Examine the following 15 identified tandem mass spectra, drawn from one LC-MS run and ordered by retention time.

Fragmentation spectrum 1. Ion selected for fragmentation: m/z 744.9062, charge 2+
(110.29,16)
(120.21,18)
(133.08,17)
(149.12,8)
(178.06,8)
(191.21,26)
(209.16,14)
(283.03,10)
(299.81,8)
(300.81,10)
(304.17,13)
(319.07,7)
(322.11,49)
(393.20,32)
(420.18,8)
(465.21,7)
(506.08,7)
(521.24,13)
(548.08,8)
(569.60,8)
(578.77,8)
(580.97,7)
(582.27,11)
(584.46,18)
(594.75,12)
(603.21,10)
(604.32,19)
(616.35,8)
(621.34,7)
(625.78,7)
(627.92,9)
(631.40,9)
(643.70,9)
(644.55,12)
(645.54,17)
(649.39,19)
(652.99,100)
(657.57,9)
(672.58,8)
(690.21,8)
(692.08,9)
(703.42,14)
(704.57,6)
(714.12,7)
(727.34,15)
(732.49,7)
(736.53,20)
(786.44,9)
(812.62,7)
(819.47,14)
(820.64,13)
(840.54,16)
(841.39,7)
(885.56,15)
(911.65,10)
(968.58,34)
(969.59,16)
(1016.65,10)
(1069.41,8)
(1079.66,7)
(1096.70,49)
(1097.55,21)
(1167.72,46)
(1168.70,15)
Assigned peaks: y13²⁺ (652.99); b3 (322.11); y11 (1096.70); y12 (1167.72); y10 (968.58); b4 (393.20); y11 isotope (1097.55); y6 (604.32); b7 (649.39); y12²⁺ (584.46); y10 isotope (969.59); y8 (840.54); imm H (110.29); b9 (885.56); y12 isotope (1168.70); y7 (703.42); b5 (521.24); b3-H2O (304.17); y9 (911.65); b8 (786.44); b7-H2O (631.40); y4 (420.18); b11 (1069.41); y11-NH3 (1079.66); a7 (621.34); y8 isotope (841.39); y7 isotope (704.57)
Peptide: ALHAQGAHVALSGTR
How sure: confident

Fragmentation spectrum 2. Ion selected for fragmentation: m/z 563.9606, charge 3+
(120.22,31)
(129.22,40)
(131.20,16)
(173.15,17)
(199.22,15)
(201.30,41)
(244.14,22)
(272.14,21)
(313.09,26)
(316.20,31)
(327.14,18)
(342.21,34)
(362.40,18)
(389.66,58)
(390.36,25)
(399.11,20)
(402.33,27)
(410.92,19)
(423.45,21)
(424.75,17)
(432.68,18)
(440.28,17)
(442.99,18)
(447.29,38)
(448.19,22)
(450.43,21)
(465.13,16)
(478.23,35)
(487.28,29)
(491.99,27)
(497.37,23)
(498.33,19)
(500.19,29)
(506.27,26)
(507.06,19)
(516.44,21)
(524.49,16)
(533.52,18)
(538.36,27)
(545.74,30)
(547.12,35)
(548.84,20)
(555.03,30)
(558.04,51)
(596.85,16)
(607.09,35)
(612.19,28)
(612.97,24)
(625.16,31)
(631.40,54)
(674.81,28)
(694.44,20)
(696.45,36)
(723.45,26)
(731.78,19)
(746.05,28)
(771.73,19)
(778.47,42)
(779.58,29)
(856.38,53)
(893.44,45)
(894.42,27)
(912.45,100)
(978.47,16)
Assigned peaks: b10 (912.45); y5 (631.40); p-H2O³⁺ (558.04); y7 (893.44); y6 (778.47); y7²⁺ (447.29); b8 (696.45); b4 (342.21); imm F (120.22); y5²⁺ (316.20); y12²⁺ (674.81); b6 (538.36); y7 isotope (894.42); y3 (402.33); b9²⁺ (399.11); y9²⁺ (533.52)
Peptide: GGARPVSATDFNDRVK
How sure: confident

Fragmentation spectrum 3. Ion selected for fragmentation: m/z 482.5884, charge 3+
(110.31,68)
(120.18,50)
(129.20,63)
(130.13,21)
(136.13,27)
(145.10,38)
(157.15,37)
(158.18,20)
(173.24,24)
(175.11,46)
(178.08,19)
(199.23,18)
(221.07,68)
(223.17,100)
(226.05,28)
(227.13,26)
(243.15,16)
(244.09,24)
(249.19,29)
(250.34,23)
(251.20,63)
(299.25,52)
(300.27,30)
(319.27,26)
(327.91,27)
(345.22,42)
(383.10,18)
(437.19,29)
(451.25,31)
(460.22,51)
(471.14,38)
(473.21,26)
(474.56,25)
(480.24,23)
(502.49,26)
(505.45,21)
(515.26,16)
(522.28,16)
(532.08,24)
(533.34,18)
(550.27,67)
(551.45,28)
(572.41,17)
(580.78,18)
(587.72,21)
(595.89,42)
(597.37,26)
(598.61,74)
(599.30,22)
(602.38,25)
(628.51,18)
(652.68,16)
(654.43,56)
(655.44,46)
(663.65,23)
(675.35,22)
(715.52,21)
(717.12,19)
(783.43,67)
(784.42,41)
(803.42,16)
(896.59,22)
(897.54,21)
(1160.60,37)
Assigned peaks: a2 (223.17); y11²⁺ (598.61); y7 (783.43); b5 (550.27); b2 (251.20); y6 (654.43); y5²⁺ (299.25); y4 (460.22); y1 (175.11); y3 (345.22); y7 isotope (784.42); y1-H2O (157.15); b4 (437.19); y6²⁺ (327.91); y5 (597.37); y3²⁺ (173.24); y8 (896.59); y9²⁺ (505.45); a5 (522.28)
Peptide: HIADLLEGHDAVR
How sure: confident

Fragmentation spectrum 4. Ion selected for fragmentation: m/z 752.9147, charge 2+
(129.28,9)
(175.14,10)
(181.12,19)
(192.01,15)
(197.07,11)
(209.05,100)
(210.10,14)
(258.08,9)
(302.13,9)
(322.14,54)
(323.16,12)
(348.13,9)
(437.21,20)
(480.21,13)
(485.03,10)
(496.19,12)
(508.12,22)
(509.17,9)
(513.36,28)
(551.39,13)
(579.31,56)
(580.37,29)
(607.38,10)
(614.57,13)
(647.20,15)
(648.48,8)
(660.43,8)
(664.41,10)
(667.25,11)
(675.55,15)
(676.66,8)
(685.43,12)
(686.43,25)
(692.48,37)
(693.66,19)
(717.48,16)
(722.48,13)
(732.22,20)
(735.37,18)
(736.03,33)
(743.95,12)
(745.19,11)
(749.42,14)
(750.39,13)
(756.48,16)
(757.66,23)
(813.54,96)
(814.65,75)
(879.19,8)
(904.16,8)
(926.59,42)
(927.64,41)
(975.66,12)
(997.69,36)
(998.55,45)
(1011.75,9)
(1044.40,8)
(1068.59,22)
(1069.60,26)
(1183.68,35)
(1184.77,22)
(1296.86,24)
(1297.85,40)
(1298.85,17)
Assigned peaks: b2 (209.05); y8 (813.54); b6 (579.31); b3 (322.14); y9 (926.59); b7 (692.48); y10 (997.69); y12 (1183.68); b6 isotope (580.37); y4 (513.36); y13 (1296.86); b5 (508.12); y11 (1068.59); b4 (437.21); a2 (181.12); b7 isotope (693.66); y7 (756.48); y14²⁺ (717.48); b8 (749.42); y5 (614.57); a5 (480.21); a6 (551.39); y6 (685.43); p-H2O²⁺ (743.95); y1 (175.14); b5 isotope (509.17)
Peptide: AHLDAALGAATPIQR
How sure: confident

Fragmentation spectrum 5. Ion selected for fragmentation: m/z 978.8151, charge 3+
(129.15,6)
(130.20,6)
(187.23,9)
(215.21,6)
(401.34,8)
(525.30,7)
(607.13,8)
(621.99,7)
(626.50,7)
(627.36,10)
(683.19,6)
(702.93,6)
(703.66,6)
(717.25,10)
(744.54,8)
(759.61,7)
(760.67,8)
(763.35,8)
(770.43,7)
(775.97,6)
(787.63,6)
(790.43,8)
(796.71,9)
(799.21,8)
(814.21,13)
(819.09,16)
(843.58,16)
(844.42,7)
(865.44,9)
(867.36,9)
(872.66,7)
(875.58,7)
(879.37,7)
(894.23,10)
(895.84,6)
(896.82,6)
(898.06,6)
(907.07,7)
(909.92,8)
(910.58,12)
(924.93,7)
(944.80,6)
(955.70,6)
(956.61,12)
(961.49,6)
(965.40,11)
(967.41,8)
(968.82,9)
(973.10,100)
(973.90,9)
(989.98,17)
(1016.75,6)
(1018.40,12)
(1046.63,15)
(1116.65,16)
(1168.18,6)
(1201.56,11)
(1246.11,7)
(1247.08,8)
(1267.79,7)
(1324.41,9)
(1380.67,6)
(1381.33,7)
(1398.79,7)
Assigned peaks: b18²⁺ (989.98); y10 (1116.65); y8 (843.58); b19²⁺ (1046.63); y15²⁺ (814.21); y9 (956.61); y16²⁺ (894.23); b20³⁺ (717.25); y11²⁺ (627.36); b25²⁺ or y25-H2O²⁺ (1324.41); b17³⁺ (607.13); y3 (401.34); b7 (790.43); b17²⁺ (909.92); y22³⁺ (799.21); y23-H2O²⁺ (1246.11); b24²⁺ (1267.79); a8 (875.58); y8 isotope (844.42); y19²⁺ (1016.75); b26²⁺ (1380.67)
Peptide: IRGVNYSISSAC(cam)ATSNHC(cam)IGNAAEIIR
How sure: confident

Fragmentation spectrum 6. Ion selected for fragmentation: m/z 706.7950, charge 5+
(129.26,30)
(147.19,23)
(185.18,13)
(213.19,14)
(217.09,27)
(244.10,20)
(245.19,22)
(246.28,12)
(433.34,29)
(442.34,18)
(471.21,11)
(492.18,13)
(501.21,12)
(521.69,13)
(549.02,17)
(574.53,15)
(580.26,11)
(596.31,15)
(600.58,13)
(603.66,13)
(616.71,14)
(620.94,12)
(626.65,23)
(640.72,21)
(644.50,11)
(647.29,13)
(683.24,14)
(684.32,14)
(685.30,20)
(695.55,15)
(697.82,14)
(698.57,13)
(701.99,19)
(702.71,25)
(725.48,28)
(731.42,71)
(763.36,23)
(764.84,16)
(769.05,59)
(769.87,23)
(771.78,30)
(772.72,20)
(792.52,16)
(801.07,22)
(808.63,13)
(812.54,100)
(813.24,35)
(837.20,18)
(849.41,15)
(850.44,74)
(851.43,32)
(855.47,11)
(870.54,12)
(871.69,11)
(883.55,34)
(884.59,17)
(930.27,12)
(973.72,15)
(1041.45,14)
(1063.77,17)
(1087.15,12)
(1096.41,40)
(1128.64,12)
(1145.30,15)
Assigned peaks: b8 (812.54); y24³⁺ (850.44); y21³⁺ (731.42); y22³⁺ (769.05); y21²⁺ (1096.41); b9 (883.55); y15²⁺ (771.78); y1 (147.19); y7 (763.36); b9²⁺ (442.34); y10 (1063.77); b9 isotope (884.59); b2 (213.19); b10²⁺ (492.18); a2 (185.18)
Peptide: LVKPSGETAVLMISPPRPDGPPVKDGKPYSAVVK
How sure: probable

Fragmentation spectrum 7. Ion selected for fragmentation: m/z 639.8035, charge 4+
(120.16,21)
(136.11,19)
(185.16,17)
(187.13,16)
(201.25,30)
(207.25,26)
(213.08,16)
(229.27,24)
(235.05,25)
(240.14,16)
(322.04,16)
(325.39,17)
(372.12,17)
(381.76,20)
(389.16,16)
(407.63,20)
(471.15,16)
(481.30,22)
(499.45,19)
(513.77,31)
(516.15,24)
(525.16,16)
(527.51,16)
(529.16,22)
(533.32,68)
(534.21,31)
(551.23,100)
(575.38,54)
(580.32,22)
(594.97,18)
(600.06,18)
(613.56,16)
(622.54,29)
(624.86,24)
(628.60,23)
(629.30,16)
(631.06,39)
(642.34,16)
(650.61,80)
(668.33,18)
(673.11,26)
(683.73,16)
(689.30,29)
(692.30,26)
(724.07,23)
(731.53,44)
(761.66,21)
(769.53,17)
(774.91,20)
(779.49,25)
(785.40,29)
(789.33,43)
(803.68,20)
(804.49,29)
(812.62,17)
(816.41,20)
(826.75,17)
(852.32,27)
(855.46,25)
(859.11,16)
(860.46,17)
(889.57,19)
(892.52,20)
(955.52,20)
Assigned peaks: y5 (551.23); y16³⁺ (575.38); y15-H2O²⁺ (789.33); y7 (779.49); b2 (235.05); b9²⁺ (481.30); imm F (120.16); b17²⁺ (889.57)
Peptide: YALGEGIEKEEGPDFAAEVASMSR
How sure: probable

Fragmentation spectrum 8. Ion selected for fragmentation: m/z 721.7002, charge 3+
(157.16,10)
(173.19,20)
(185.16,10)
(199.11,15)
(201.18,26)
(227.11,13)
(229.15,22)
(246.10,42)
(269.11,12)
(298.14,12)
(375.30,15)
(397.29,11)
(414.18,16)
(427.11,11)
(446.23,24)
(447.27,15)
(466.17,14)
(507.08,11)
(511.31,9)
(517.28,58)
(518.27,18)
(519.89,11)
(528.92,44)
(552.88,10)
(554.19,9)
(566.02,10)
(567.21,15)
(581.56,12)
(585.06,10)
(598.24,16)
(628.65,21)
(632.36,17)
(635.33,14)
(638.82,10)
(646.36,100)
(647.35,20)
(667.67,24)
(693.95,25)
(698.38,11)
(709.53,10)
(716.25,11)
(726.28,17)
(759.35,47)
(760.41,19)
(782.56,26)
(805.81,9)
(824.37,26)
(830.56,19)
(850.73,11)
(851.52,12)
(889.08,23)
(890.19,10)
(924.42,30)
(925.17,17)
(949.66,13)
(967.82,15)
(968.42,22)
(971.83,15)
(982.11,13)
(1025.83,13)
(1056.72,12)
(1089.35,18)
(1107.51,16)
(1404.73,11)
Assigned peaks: y6 (646.36); y5 (517.28); y7 (759.35); y10²⁺ (528.92); y2 (246.10); a2 (201.18); y15²⁺ (782.56); b13-H2O²⁺ (693.95); y4 (446.23); b12²⁺ (667.67); b2 (229.15); y6 isotope (647.35); y7 isotope (760.41); y8 (830.56); y5 isotope (518.27); b10 (1107.51); b4 (414.18); y3 (375.30); y19²⁺ (1025.83); y10-H2O²⁺ (519.89); b13 (1404.73); y1-H2O (157.16); b10²⁺ (554.19)
Peptide: LDGQWLHVGTPEAIEAAEAR
How sure: confident

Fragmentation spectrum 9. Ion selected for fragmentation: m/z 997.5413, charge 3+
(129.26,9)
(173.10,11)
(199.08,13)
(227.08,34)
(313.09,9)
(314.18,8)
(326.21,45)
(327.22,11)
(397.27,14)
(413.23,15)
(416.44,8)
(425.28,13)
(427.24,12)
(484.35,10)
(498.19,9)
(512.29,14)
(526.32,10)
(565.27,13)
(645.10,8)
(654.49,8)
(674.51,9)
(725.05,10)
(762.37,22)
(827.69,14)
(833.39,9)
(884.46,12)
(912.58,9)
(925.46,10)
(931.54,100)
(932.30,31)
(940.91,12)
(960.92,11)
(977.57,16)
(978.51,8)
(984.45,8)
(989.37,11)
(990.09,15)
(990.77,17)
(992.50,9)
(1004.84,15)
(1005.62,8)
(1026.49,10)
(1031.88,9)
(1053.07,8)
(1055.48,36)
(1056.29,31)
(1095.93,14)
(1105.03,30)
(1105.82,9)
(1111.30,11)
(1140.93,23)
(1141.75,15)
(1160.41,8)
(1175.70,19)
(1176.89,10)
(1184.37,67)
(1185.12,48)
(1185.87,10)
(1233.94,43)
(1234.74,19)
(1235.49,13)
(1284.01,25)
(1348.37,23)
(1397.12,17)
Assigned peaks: y20²⁺ (1055.48); y21²⁺ (1105.03); b22²⁺ (1140.93); y15²⁺ (762.37); y4-NH3 (413.23); y19²⁺ (1004.84); y17²⁺ (884.46); b4 (427.24); y18²⁺ (940.91); a2 (173.10); b5 (526.32); y10 (1026.49); y6 (654.49)
Peptide: ISPEVVSAVTQIDEPSKLADTVGSHLAVK
How sure: probable

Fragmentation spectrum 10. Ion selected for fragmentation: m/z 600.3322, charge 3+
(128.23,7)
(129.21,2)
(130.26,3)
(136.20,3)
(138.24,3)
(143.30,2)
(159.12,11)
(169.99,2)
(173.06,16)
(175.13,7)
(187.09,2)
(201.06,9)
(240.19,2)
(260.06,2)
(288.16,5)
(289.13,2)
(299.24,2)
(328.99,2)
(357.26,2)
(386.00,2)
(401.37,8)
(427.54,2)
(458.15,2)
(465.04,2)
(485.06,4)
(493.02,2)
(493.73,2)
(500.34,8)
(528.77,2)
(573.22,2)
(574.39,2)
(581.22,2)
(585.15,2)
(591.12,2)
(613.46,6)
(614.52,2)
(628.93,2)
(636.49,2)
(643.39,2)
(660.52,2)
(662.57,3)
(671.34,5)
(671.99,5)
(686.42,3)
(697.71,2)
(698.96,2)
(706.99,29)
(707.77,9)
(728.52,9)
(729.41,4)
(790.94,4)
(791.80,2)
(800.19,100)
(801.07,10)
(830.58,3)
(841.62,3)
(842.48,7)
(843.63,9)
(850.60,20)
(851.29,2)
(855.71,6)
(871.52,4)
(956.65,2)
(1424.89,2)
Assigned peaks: y13²⁺ (800.19); y12²⁺ (706.99); y14²⁺ (850.60); a2 (173.06); imm W (159.12); b2 (201.06); y7 or b7 (843.63); y6 (728.52); y3 (401.37); y4 (500.34); y1 (175.13); y5 (613.46); y2 (288.16); y11²⁺ (671.34); y13-H2O²⁺ (790.94); y6 isotope (729.41); y14-H2O²⁺ (841.62); y11-H2O²⁺ (662.57); y5 isotope (614.52)
Peptide: VTWANRDLDDLVLLR
How sure: confident

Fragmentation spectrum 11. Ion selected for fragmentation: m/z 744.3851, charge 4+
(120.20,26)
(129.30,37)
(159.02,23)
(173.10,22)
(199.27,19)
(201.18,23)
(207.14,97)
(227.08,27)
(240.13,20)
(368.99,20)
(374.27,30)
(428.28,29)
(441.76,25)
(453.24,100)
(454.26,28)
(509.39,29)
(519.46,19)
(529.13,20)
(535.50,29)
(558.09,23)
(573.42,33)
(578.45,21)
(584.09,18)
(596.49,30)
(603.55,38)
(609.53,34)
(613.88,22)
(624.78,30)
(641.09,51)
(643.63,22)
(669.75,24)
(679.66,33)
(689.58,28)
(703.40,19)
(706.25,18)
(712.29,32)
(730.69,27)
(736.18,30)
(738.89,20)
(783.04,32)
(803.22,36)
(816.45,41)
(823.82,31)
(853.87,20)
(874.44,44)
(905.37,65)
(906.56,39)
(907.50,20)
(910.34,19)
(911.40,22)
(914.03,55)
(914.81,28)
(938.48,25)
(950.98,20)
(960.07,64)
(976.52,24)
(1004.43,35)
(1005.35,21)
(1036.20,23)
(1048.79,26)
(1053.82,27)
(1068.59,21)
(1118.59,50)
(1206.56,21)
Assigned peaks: y9²⁺ (453.24); y9 (905.37); y12 (1118.59); b8 (816.45); y9 isotope (906.56); y13²⁺ (603.55); b15²⁺ (679.66); b16²⁺ (736.18); y5 (509.39); imm F (120.20); y10 (976.52); y29³⁺ (911.40); b2 (173.10); b5 (519.46)
Peptide: TAAFKPAEPGSASAAIEAVSAAAPDALGAAYK
How sure: probable

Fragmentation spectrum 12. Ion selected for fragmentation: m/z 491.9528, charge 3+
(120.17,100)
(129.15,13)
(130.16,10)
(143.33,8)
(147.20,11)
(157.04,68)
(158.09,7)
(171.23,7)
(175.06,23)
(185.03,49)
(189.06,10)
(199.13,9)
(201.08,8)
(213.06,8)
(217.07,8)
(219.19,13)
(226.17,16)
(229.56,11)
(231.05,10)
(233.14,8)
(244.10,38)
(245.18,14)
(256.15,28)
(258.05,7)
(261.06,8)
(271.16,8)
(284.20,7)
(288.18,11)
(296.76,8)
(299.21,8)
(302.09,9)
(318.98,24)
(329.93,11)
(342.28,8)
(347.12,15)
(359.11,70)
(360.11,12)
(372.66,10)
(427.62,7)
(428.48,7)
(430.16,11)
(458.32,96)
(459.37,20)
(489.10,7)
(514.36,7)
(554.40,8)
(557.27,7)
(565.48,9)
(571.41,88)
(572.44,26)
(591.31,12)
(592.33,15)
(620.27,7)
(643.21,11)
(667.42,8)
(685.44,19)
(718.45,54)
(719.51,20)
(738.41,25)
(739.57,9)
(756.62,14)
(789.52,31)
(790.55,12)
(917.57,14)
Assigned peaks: imm F (120.17); y4 (458.32); y5 (571.41); y3 (359.11); y1-H2O or a2 (157.04); y6 (718.45); b2 (185.03); y7 (789.52); b3 (256.15); y5 isotope (572.44); b8-H2O (738.41); y1 (175.06); y6 isotope (719.51); b7 (685.44); y8 (917.57); y3 isotope (360.11); y7 isotope (790.55); y2 (288.18); y10-H2O²⁺ (565.48); b8-H2O isotope (739.57); y2-NH3 (271.16); a4 (299.21); y3-NH3 (342.28); y5-NH3 (554.40); b6 (557.27)
Peptide: ALAATEQAFLVALR
How sure: confident

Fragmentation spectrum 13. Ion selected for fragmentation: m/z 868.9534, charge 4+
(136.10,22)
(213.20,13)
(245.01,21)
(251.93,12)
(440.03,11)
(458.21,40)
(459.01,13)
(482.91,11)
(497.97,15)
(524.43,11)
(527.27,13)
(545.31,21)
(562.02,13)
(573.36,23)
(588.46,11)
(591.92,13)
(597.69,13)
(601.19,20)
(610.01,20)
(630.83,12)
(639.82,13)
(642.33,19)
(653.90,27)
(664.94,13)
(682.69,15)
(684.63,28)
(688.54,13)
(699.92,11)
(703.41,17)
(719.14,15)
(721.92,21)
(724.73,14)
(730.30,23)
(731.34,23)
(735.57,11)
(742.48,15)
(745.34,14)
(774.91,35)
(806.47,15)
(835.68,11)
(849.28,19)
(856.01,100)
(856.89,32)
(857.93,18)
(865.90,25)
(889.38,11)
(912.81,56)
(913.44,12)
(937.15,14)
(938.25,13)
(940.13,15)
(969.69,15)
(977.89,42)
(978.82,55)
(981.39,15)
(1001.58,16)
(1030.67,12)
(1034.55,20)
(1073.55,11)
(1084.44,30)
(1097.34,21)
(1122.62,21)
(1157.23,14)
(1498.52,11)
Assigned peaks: y14²⁺ (856.01); y15²⁺ (912.81); y16²⁺ (977.89); y4 (458.21); y18²⁺ (1084.44); b12²⁺ (653.90); y5 (573.36); imm Y (136.10); b10 (1122.62); y17²⁺ (1034.55); b13²⁺ (703.41); y6 (688.54); y4 isotope (459.01); b10²⁺ (562.02)
Peptide: IYSMTKPLTSLAVLMLYEEGRFQLDDPVSR
How sure: probable

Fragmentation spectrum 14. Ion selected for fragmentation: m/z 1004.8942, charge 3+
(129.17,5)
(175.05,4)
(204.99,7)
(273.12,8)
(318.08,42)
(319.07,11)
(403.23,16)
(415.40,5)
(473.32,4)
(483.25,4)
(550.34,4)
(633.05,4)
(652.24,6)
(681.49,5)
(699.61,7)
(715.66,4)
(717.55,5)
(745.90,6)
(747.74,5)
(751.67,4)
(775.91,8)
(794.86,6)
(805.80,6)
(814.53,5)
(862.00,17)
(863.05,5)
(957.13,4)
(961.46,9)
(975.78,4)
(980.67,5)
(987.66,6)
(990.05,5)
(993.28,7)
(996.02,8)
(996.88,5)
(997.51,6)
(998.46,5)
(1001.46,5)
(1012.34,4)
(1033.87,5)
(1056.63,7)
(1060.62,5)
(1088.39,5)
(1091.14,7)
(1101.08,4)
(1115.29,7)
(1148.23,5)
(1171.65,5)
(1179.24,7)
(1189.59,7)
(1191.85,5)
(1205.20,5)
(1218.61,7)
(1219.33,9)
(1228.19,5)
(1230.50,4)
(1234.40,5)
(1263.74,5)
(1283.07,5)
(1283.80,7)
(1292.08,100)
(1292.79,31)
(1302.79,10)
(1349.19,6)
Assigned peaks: y23²⁺ (1292.08); b3 (318.08); a4 (403.23); y11 (1302.79); b20²⁺ (1091.14); b2 (204.99); y10 (1189.59); y9 (1060.62); y6 (717.55)
Peptide: FGLIPEFVGRLPVLATLEDLDEEALKK
How sure: probable

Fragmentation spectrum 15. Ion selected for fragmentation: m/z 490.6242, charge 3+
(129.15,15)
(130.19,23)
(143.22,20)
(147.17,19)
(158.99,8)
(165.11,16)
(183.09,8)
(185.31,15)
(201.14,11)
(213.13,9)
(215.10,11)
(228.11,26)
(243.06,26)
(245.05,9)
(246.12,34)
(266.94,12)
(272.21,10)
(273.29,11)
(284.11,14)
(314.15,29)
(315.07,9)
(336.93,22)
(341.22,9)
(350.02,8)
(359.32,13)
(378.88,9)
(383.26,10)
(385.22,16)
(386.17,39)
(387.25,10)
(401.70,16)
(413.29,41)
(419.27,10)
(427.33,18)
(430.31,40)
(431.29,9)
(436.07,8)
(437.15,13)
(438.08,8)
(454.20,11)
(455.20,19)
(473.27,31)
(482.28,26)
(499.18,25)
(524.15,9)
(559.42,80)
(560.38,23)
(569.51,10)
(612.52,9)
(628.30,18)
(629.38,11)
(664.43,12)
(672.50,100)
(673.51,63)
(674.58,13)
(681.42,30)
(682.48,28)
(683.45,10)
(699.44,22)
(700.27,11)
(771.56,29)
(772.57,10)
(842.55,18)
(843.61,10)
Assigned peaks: y6 (672.50); y5 (559.42); y4 (430.31); b4 or y7²⁺ (386.17); y2 (246.12); y7 (771.56); b5-NH3 (482.28); b5 (499.18); y5 isotope (560.38); b7 (699.44); y1 (147.17); b6 (628.30); y8 (842.55); y1-H2O (129.15); y3 (359.32); b7 isotope (700.27); b3 (272.21); y7 isotope (772.57); y8 isotope (843.61); y4 isotope (431.29); y3-H2O or b7-H2O²⁺ (341.22); b2 (158.99); b7²⁺ (350.02)
Peptide: TGLNIEAVLEAIVK
How sure: confident

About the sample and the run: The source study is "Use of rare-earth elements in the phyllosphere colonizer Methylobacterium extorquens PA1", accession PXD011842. Taxon: Methylorubrum extorquens PA1. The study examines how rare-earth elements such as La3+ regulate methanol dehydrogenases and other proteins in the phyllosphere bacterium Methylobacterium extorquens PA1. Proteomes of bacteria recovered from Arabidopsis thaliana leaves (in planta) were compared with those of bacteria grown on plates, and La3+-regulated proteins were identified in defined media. The sample: strain: PA1; material: bacterial cells. The digestion used trypsin. The mass spectrometer used was Orbitrap Fusion, with HCD as the fragmentation method. Fragments were measured at unit resolution, so match them within 0.5 m/z.